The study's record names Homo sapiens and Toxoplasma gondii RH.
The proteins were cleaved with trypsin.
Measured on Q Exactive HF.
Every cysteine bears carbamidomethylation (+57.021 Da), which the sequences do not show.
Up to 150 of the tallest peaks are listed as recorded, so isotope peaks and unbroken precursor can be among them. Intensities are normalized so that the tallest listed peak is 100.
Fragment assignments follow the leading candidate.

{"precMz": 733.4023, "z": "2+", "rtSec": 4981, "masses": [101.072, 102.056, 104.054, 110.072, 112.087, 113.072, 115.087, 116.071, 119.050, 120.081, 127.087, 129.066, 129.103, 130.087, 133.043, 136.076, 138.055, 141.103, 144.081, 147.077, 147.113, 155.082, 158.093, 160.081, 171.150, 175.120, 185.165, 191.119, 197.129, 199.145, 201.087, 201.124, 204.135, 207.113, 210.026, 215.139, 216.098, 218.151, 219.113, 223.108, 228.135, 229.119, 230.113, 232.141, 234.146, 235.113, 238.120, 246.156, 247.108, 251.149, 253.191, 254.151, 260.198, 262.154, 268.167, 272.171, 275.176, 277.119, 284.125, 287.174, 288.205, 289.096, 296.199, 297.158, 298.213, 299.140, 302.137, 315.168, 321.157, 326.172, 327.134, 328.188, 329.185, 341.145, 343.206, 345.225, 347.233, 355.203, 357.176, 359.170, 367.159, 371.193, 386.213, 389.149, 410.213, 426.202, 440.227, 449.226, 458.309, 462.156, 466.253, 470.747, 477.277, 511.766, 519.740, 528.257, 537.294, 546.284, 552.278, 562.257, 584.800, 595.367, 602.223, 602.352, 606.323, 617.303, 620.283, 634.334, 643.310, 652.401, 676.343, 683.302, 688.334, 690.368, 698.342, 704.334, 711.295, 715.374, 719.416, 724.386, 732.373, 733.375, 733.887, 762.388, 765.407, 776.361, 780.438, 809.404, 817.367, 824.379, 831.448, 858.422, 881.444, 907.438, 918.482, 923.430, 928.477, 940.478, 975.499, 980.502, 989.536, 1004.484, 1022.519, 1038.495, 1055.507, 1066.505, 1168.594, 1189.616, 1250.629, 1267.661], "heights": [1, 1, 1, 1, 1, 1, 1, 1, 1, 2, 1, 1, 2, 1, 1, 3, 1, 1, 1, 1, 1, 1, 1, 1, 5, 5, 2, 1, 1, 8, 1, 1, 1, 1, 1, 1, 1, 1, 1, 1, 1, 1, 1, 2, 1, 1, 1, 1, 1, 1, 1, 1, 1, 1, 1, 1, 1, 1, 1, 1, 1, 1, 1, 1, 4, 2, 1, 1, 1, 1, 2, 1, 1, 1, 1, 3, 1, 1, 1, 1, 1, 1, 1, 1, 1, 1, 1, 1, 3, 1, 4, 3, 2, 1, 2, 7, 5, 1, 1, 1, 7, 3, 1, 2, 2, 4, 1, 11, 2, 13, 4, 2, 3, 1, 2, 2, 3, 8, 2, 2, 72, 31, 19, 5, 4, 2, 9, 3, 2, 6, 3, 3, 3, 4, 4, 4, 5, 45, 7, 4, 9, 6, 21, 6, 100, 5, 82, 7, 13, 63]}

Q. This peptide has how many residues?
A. 13 residues in total.

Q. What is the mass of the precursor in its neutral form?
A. 1464.790 Da, the result of (m/z minus 1.00728) times 2.

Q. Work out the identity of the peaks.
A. 175.12 = y1 +R, 232.14 = y2 +G, 345.23 = y3 +L, 458.31 = y4 +L, 595.37 = y5 +H, 940.48 = y8 +CQG, 470.75 = y8^2+, 1055.51 = y9 +D, 528.26 = y9^2+, 1168.59 = y10 +I, 584.80 = y10^2+, 1267.66 = y11 +V, 634.33 = y11^2+, 199.15 = b2 +VV, 298.21 = b3 +V, 158.09 = y1-NH3, 519.74 = y9-NH3^2+, 1250.63 = y11-NH3, 171.15 = a2, 201.12 = internal-ID-CO, 229.12 = internal-ID, 251.15 = internal-HL, 289.10 = internal-CQ, 328.19 = internal-VID, 389.15 = internal-IDC, 101.07 = imm Q, 110.07 = imm H, 112.09 = imm R-NH3, 133.04 = imm C(cam)

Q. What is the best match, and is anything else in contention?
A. VVVIDCQGHLLGR
Certainty: 99%
Runners-up: none

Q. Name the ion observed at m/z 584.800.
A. m/z 584.800 represents y10^2+, namely the last 10 residues (IDCQGHLLGR), charge 2+.

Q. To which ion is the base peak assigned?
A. That peak, m/z 1055.507, is y9: the last 9 residues (DCQGHLLGR), charge 1+.